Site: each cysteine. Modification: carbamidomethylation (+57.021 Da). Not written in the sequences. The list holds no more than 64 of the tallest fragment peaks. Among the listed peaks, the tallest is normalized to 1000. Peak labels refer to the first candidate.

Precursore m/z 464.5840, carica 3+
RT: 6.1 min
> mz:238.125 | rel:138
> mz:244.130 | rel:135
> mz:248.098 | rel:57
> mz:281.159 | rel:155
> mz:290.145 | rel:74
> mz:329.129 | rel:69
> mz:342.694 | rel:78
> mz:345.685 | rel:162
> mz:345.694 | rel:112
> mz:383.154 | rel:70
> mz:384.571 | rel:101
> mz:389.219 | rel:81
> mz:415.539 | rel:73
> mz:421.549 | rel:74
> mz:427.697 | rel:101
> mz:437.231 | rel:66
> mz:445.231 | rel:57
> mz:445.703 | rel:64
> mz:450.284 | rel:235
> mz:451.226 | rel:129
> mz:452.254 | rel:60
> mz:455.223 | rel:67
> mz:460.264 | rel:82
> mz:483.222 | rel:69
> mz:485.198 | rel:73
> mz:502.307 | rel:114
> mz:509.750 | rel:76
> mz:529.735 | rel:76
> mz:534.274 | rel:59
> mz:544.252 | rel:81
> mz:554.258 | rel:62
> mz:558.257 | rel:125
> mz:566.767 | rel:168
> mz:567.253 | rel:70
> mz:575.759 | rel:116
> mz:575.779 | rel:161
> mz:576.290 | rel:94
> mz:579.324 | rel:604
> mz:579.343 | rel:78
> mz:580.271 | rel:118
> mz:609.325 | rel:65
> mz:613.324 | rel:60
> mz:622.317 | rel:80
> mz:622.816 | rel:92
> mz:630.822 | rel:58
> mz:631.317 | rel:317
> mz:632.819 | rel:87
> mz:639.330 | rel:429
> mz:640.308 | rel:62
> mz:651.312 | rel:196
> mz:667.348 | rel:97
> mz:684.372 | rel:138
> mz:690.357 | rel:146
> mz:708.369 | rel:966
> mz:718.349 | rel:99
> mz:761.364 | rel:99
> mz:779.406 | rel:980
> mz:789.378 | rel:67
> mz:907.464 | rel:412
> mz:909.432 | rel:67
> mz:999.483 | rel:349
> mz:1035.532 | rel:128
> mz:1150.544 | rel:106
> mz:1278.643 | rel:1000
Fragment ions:
y3 450.284
y4 579.324
y5 708.369
y6 779.406
y7 907.464
y8 1035.532
y9 1150.544
y9^2 575.779
y10 1278.643
b5 613.324
b6 684.372
b6^2 342.694
y4-H2O^2 281.159
y5-H2O 690.357
y5-H2O^2 345.685
y7-H2O^2 445.231
y8-NH3^2 509.750
y9-H2O^2 566.767
y10-H2O^2 630.822
y10-NH3^2 631.317
b6-NH3 667.348
int(KD) 244.130
What it could be: {"IKDQQAEEFRK": "99%"}
Modifications: none
Monoisotopic mass: 1390.7205 Da
Precursor error: +7.0 ppm
Backbone bonds with an ion: 8 of 10
Measured neutral mass: 1390.730 Da
Order taken from the database: F9-K11

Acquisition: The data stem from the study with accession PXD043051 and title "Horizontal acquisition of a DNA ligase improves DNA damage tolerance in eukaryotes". Taxonomy: Adineta vaga. Conditions of this sample: material: whole animal soluble protein extract. Proteins were digested with trypsin. Acquisition instrument: timsTOF Pro.